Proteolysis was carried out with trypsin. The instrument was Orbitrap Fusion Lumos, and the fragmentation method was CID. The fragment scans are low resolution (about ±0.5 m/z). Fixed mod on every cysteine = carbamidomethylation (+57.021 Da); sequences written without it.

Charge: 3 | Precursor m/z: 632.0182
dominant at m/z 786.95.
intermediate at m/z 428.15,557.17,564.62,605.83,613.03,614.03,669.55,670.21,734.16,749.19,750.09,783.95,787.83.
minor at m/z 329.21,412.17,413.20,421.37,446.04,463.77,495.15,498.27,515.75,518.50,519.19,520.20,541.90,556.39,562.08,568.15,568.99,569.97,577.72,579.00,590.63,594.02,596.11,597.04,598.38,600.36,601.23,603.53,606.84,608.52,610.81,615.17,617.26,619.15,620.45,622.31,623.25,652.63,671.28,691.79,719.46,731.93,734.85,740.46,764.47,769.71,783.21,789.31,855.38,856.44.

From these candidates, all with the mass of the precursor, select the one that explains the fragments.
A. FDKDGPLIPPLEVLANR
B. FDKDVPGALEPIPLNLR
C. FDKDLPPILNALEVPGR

C; FDKDLPPILNALEVPGR.

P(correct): 99%
Fragment matches: 428.15 [y4] | 557.17 [y5] | 601.23 [b5-H2O] | 613.03 [b11^2+] | 619.15 [b5] | 669.55 [b12^2+] | 670.21 [y6] | 671.28 [y6 isotope] | 734.16 [b13^2+] | 783.21 [b14^2+] | 855.38 [y8]